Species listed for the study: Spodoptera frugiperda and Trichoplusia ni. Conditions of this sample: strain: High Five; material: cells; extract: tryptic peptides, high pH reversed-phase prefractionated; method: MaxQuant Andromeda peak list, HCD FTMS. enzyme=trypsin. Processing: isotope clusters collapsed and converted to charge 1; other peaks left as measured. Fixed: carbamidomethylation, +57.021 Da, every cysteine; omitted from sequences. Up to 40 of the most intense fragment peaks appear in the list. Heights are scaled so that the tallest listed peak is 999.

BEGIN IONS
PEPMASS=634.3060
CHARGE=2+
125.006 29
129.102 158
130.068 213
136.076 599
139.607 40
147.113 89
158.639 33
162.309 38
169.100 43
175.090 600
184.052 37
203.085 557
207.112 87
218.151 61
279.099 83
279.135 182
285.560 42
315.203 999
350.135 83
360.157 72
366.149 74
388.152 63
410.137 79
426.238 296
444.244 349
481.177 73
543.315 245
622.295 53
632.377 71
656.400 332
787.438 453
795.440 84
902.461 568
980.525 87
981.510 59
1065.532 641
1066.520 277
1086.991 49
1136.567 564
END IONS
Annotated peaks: 147.11 (y1); 218.15 (y2); 315.20 (y3); 444.24 (y4); 543.32 (y5); 656.40 (y6); 787.44 (y7); 902.46 (y8); 1065.53 (y9); 1136.57 (y10); 203.09 (b2); 366.15 (b3); 481.18 (b4); 129.10 (y1-H2O); 426.24 (y4-H2O); 175.09 (a2); 279.10 (internal YD); 350.14 (internal AYD); 360.16 (internal DML); 410.14 (internal YDM); 136.08 (Imm-Y)
Top hit: MAYDMLVEPAK (99%)
Molecular formula: C56H90N12O17S2 | Precursor mass error: -1.1 ppm | Explained intensity: 82% | Backbone bonds with an ion: 10 of 10 | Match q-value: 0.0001 | From protein: Protein arginine methyltransferase NDUFAF7 (LOC113500135, A0A7E5W7M2) | Location: 395-405 | Precursor neutral mass: 1266.597 Da | Stretches of unproven order: none